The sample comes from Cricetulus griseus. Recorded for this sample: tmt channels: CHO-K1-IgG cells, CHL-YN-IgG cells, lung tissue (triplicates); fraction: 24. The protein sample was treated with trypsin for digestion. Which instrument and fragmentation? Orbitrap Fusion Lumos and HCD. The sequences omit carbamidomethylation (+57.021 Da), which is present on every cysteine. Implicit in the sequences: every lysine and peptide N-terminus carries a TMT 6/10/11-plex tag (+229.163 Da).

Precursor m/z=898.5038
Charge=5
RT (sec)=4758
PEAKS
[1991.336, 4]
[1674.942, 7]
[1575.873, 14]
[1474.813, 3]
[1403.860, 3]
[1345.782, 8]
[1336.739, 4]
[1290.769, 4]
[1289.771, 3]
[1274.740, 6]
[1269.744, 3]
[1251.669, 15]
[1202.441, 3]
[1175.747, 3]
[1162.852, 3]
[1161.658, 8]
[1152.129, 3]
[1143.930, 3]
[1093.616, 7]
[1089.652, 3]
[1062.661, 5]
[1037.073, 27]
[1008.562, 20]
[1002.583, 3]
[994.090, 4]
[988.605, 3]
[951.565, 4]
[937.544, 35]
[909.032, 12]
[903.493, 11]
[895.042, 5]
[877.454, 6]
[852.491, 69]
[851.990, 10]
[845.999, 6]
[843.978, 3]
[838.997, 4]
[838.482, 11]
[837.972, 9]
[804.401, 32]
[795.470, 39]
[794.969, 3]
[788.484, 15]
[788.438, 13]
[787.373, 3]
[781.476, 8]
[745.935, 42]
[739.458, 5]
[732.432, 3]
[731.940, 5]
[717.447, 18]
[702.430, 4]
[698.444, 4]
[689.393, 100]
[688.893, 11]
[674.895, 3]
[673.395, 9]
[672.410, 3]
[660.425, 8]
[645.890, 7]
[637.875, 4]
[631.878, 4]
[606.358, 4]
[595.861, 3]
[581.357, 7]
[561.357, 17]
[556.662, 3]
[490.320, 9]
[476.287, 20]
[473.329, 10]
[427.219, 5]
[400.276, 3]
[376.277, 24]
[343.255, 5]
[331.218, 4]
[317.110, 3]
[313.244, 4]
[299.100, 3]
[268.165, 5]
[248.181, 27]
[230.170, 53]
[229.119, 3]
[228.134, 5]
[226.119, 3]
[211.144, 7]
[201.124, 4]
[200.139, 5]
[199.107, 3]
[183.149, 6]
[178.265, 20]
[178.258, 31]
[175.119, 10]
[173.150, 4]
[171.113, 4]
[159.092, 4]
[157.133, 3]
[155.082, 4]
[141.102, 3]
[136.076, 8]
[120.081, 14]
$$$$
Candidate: GYSGKPITDIVNIGIGGSDLGPLMVTEALKPYASGGPR, probability 0.99
Backbone bonds with an ion: 22 of 37 | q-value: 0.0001 | Neutral mass: 4487.483 Da | Stretches of unproven order: G1-K5, P6-I7, G16-D19, P22-L23, P31-P37
Peaks accounted for:
136.076  Y immonium
155.082  int GP
171.113  int IG
175.119  y1
183.149  int PI-CO
200.139  int NI-CO
201.124  int VT
211.144  int PI
228.134  int NI
229.119  int DI
230.170  intact tag
268.165  int LGP
317.110  int GGSD
427.219  int PITD
476.287  b5 2+
581.357  b7 2+
631.878  b8 2+
637.875  y10 2+
673.395  y11 2+
689.393  b9 2+
745.935  b10 2+
787.373  y8-NH3
788.438  y13 2+
795.470  b11 2+
804.401  y8
837.972  y14 2+
843.978  b12-NH3 2+
852.491  b12 2+
903.493  y15 2+
909.032  b13 2+
937.544  b14 2+
951.565  b5
994.090  b15 2+
1008.562  y17 2+
1037.073  y18 2+
1093.616  y19 2+
1152.129  b19 2+
1161.658  y9
1251.669  y23 2+
1274.740  y10
1345.782  y11
1474.813  y12
1575.873  y13
1674.942  y14